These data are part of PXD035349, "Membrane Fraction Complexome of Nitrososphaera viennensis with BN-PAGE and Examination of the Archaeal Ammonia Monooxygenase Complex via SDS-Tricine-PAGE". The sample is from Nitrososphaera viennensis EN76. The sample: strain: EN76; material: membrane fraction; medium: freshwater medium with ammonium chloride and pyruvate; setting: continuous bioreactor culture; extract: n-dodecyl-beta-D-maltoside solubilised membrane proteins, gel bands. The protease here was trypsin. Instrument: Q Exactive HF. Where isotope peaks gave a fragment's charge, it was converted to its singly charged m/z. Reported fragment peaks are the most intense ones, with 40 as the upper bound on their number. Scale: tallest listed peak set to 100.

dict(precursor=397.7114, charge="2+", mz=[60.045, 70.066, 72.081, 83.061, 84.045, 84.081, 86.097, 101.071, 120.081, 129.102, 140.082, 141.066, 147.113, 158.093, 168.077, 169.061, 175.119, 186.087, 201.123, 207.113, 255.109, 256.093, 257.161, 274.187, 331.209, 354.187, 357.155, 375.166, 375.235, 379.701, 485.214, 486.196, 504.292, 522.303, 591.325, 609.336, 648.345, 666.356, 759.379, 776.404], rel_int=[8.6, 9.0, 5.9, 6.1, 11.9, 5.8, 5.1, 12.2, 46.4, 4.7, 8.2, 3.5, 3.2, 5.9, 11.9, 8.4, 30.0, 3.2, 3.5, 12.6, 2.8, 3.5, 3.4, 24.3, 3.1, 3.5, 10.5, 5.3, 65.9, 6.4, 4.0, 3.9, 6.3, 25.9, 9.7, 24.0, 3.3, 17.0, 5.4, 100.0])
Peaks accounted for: 60.045 is immonium S, 72.081 is immonium V, 84.045 is immonium Q-NH3, 101.071 is a1, 120.081 is immonium F, 158.093 is a2, 168.077 is b2-H2O, 169.061 is b2-NH3, 175.119 is y1, 186.087 is b2, 201.123 is TV internal, 255.109 is b3-H2O, 256.093 is b3-NH3, 257.161 is y2-NH3, 274.187 is y2, 375.235 is y3, 504.292 is y4-H2O, 522.303 is y4, 591.325 is y5-H2O, 609.336 is y5, 648.345 is y6-H2O, 666.356 is y6
Peptide call: QGSFTVR (confidence 99%)
Mods: none
Elemental formula: C34H55N11O11
Monoisotopic mass: 793.4083 Da
Matched intensity: 63%
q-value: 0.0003
From protein: Uncharacterized protein (NVIE_028080, A0A060HKP0)
Protein's organism: Nitrososphaera viennensis
Measured neutral mass: 793.408 Da